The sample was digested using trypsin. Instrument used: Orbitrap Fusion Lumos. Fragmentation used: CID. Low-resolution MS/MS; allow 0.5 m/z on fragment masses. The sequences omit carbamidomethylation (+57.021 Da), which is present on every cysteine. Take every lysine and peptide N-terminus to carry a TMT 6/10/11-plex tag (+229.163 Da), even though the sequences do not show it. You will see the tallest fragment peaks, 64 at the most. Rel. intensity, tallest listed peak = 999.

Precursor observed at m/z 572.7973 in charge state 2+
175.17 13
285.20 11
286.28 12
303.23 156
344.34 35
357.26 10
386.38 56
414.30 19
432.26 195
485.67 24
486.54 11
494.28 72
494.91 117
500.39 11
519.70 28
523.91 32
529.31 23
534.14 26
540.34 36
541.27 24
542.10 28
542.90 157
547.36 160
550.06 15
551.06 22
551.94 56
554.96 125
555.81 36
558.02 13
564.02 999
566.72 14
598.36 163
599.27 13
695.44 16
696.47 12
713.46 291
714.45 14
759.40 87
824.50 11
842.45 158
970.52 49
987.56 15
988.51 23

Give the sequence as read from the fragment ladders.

The neutral mass is 1143.580 Da for the 2+ precursor at m/z 572.7973.

y series read C-terminus first; origin at water plus a proton (19.018):
y1 175.17: +156.15 = R
y2 303.23: +128.06 = Q
y3 432.26: +129.03 = E
y4 547.36: +115.10 = D
y6 759.40: +212.04 = a gap (could be D + P, or L/I + V, in either order)
From the end of the y ladder to the whole peptide (MH+): 385.19 = R with the terminal +229.16

Reading from the N-terminal end, the b series starts at a proton (1.007):
b1 386.38: +385.37 = R with the terminal +229.16
b3 598.36: +211.98 = a gap (could be D + P, or L/I + V, in either order)
b4 713.46: +115.10 = D
b5 842.45: +128.99 = E
b6 970.52: +128.07 = Q
From the final b ion to the full peptide (MH+, water subtracted): 156.06 = R

Sequence with mass gaps: R<211.98>DEQR.

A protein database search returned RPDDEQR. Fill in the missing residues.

PD weighs 212.080, for the gap of 211.98.
Its calculated mass is 1143.584 Da, and the precursor gives 1143.580.

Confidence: 95%
Peak identities: y1 175.17, y2 303.23, y3 432.26, y4 547.36, y6 759.40, b1 386.38, b3 598.36, b4 713.46, b5 842.45, b6 970.52, y4-H2O 529.31, b4-H2O 695.44, b5-H2O 824.50, p-H2O²⁺ 564.02, b3 isotope 599.27, b4 isotope 714.45